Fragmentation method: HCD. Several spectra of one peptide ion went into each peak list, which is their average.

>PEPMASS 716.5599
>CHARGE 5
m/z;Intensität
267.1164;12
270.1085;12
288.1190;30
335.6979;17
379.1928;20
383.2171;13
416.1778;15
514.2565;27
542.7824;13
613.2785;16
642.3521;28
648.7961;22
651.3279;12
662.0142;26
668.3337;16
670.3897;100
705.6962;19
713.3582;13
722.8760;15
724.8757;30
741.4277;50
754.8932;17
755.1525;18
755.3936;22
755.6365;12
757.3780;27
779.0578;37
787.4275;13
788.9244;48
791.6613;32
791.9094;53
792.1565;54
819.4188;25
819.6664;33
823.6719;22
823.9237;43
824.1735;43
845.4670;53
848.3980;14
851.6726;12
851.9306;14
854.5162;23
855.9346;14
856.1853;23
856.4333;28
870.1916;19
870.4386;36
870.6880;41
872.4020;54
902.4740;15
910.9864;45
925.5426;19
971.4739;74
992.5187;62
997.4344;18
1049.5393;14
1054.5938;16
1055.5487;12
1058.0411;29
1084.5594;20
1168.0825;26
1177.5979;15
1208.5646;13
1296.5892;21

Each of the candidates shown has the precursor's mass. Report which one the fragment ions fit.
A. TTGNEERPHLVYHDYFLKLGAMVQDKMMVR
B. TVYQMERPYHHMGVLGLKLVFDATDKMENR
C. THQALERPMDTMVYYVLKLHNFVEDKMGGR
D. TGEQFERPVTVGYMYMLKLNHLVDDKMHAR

D
b and y ions that find a matching peak: 2 for A, 0 for B, 1 for C and 24 for D.

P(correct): 0.99
Identified fragments: y8 at 971.4739; y16²⁺ at 992.5187; y7 at 872.4020; y14²⁺ at 845.4670; y13²⁺ at 788.9244; y15²⁺ at 910.9864; y19³⁺ at 779.0578; b3 at 288.1190; y12²⁺ at 724.8757; y17²⁺ at 1058.0411; y5 at 642.3521; y4 at 514.2565; y6 at 757.3780; y16³⁺ at 662.0142; y19²⁺ at 1168.0825; y6²⁺ at 379.1928; y9 at 1084.5594; y17³⁺ at 705.6962; y11²⁺ at 668.3337; b4 at 416.1778; y15-NH3²⁺ at 902.4740; b7 at 848.3980; y3 at 383.2171; y9²⁺ at 542.7824; b12²⁺ at 651.3279; b3-H2O at 270.1085